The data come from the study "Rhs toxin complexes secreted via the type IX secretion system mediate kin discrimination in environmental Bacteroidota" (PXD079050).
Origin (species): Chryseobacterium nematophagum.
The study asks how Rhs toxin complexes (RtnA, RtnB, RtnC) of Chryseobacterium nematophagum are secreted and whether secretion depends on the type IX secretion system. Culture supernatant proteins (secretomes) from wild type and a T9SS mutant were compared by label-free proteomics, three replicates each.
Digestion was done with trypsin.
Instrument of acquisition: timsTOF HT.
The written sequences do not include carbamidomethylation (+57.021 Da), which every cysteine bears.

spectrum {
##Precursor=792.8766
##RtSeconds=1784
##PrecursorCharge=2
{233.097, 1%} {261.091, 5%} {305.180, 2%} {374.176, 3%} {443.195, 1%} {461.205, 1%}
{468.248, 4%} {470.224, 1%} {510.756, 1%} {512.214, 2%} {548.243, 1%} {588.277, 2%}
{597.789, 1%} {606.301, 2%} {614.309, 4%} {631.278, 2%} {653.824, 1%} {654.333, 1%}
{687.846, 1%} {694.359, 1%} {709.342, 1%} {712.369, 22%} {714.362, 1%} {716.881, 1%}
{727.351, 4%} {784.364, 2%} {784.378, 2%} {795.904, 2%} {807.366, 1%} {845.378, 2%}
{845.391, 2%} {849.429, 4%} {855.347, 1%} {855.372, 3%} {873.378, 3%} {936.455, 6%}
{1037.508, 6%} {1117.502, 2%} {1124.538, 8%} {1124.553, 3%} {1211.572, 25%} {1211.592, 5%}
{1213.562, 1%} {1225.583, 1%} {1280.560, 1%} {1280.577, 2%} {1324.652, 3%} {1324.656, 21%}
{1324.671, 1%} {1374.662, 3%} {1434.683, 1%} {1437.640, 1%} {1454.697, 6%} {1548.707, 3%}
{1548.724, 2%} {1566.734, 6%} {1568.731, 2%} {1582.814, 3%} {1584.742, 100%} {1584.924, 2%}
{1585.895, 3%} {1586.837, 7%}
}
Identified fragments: a2 233.10; b2 261.09; y3 305.18; b3 374.18; b4-H2O 443.20; b4 461.21; y4 468.25; b5 548.24; b6-H2O 631.28; y12-H2O++ 653.82; y6-H2O 694.36; y6 712.37; y13++ 727.35; precursor-NH3++ 784.36; a8 845.38; y7 849.43; b8-H2O 855.37; b8 873.38; y8 936.46; y9 1037.51; b10 1117.50; y10 1124.54; y11 1211.57; b11 1280.56; y12 1324.65; precursor 1584.74
Assignment: MEISSTSHPFYTGK
Probability: 0.99
Modifications: none
Elemental formula: C70H105N17O23S
Monoisotopic mass: 1583.7290 Da
Precursor mass error: +6.1 ppm
Cleavages seen: 10 of 13
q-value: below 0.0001
Source protein: Large ribosomal subunit protein bL31B (rpmE2, A0A3M7L6I4)
Position in protein: 48-61
Order taken from the database: P9-F10, T12-K14